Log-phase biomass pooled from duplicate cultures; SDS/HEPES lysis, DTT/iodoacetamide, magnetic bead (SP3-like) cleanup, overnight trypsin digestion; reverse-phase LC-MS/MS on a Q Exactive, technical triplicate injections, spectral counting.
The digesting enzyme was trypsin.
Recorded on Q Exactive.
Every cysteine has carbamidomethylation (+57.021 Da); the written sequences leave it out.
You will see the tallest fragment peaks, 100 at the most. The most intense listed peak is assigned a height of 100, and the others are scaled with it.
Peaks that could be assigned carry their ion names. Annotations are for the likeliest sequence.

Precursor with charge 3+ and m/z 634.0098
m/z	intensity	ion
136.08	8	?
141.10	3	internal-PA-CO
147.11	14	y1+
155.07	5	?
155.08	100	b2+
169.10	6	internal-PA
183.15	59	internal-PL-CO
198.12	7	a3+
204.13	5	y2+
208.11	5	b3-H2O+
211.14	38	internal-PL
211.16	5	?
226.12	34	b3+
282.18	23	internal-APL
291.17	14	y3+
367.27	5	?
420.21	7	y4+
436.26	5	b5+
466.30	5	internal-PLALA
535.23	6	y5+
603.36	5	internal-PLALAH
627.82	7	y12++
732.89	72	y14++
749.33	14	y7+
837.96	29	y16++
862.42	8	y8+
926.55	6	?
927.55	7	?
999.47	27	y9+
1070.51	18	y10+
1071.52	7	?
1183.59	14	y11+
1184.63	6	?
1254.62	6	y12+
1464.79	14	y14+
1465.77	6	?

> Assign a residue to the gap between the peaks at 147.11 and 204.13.
The interval measures 57.02 and matches glycine (G), residue mass 57.02.

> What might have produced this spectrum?
GPAPLPLALAHLDVDESGK, 0.99

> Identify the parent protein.
plastoquinol--plastocyanin reductase (THAPSDRAFT_270229, B8BVG6, Thalassiosira pseudonana), residues 174 to 192.

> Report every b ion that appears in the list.
b2, b3 and b5.